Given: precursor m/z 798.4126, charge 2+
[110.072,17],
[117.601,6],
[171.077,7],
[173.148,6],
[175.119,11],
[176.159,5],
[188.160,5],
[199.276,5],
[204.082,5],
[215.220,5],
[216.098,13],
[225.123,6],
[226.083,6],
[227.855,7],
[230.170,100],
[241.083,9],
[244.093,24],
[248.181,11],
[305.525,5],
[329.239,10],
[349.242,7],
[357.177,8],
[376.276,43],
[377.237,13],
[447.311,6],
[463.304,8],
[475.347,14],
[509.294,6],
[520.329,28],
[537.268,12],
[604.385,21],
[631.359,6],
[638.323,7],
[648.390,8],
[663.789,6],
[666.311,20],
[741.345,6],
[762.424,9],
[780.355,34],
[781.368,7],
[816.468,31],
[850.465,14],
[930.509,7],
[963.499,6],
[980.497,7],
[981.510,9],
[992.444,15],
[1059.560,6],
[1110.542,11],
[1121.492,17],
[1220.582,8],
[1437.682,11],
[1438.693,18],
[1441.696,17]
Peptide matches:
  (tmt)-FC(cam)ENPDEVK(tmt) - 0.99
Modifications: a TMT 6/10/11-plex tag on the N-terminus, carbamidomethylation on C2 and a TMT 6/10/11-plex tag on K9
Calculated monoisotopic mass: 1594.8067 Da
Mass error: +2.5 ppm
Protein: Coagulation factor V (F5, P12259)
Protein positions: 566-574
Protein's organism: Homo sapiens
Precursor neutral mass: 1594.811 Da
Order not fixed by the main ion series: P5-D6
Assigned peaks: 230.170 = tag ion, 349.242 = a1, 376.276 = y1, 377.237 = b1, 475.347 = y2, 537.268 = b2, 604.385 = y3, 638.323 = a3, 666.311 = b3, 780.355 = b4, 816.468 = y5, 930.509 = y6, 992.444 = b6, 1059.560 = y7, 1121.492 = b7

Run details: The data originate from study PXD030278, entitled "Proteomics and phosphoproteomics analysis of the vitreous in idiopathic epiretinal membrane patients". The sample analysed here came from Homo sapiens. Recorded for this sample: material: vitreous humor. The sample was digested using trypsin. The peptide ions were fragmented by HCD; the mass spectrometer was Orbitrap Exploris 480.